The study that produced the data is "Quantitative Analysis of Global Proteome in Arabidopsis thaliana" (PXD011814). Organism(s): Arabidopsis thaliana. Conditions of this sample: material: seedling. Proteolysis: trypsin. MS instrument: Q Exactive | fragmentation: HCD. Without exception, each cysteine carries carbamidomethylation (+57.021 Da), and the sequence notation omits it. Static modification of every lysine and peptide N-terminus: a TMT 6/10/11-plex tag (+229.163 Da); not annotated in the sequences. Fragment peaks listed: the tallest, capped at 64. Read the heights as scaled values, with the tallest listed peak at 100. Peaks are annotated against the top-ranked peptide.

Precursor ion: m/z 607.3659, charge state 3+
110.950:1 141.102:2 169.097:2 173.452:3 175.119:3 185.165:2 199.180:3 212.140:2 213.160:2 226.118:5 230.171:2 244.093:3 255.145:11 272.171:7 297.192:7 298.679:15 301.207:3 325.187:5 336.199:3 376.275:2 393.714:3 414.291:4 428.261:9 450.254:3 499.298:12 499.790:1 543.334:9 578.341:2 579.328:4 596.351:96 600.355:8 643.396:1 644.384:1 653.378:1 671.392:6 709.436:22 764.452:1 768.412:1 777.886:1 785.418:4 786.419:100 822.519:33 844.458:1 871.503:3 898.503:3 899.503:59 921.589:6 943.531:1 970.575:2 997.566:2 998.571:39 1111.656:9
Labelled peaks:
  175.119 y1 +R
  272.171 y2 +P
  428.261 y4 +GV
  499.298 y5 +A
  596.351 y6 +P
  298.679 y6²⁺
  709.436 y7 +I
  822.519 y8 +I
  921.589 y9 +V
  301.207 b1 +A
  414.291 b2 +L
  543.334 b3 +E
  600.355 b4 +G
  671.392 b5 +A
  786.419 b6 +D
  899.503 b7 +L
  998.571 b8 +V
  1111.656 b9 +I
  255.145 y2-NH3
  579.328 y6-NH3
  653.378 b5-H2O
  768.412 b6-H2O
  643.396 a5
  871.503 a7
  970.575 a8
  141.102 internal PA-CO
  169.097 internal PA
  185.165 internal LV-CO
  213.160 internal LV
  226.118 internal PAG
  244.093 internal GAD
  325.187 internal PAGV
  230.171 intact tag
Leading candidate: ALEGADLVIIPAGVPR
P(correct): 99%
Next best: none in contention
Mods: only the fixed ones
Monoisotopic mass: 1819.0770 Da
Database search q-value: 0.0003
Observed mass: 1819.076 Da
Order not fixed by the main ion series: G13-V14